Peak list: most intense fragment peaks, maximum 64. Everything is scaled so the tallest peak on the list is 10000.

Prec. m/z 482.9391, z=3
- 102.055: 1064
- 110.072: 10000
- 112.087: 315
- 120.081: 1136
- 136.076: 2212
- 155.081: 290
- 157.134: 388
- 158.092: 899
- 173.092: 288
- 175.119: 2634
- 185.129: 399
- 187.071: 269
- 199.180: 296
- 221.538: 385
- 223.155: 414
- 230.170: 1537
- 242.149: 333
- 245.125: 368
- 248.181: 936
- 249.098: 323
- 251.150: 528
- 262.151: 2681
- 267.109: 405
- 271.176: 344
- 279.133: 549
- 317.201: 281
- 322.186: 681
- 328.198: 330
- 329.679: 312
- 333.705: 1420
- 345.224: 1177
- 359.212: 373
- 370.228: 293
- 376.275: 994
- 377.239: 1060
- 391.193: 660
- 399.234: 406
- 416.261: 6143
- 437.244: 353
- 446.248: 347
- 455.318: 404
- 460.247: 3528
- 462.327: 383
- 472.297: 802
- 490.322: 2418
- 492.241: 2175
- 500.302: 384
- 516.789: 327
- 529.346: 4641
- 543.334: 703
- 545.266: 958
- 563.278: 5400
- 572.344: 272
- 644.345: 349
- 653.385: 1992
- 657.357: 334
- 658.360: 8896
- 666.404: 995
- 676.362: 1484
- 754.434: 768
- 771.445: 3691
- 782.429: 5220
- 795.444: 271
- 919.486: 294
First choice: [TMT6plex]-ELADIIATESR
Confidence in the match: 99%
PTMs: a TMT 6/10/11-plex tag on the N-terminus
Precursor mass error: +1.8 ppm
Cleavages seen: 10 of 10
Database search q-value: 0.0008
Protein match: Ribosome-binding factor A (rbfA, A0A6P1ZI43)
Species: Oceanidesulfovibrio marinus
Precursor neutral mass: 1445.795 Da
Residues the ladder does not order: none
Assigned peaks: 102.055 is Imm-E; 112.087 is Imm-R-NH3; 158.092 is y1-NH3; 175.119 is y1; 230.170 is cleaved tag; 245.125 is y2-NH3; 262.151 is y2; 329.679 is y6-H2O^2+; 359.212 is b1; 391.193 is y3; 472.297 is b2; 492.241 is y4; 543.334 is b3; 545.266 is y5-H2O; 563.278 is y5; 658.360 is b4; 676.362 is y6; 771.445 is b5
Likely co-fragmented peptide: [TMT6plex]-FLYEHLAGLR/3 at m/z 483.28, with 345.224 is y3; 416.261 is y4; 490.322 is b2; 529.346 is y5; 653.385 is b3; 666.404 is y6; 782.429 is b4; 795.444 is y7; 919.486 is b5

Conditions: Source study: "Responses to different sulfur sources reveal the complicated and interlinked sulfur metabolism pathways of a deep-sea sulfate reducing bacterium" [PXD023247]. The material is from Oceanidesulfovibrio marinus. The sample: run type: fraction series; strain: CS1; material: cells. Peptides were generated by digestion with trypsin. MS instrument: Q Exactive Plus | fragmentation: HCD.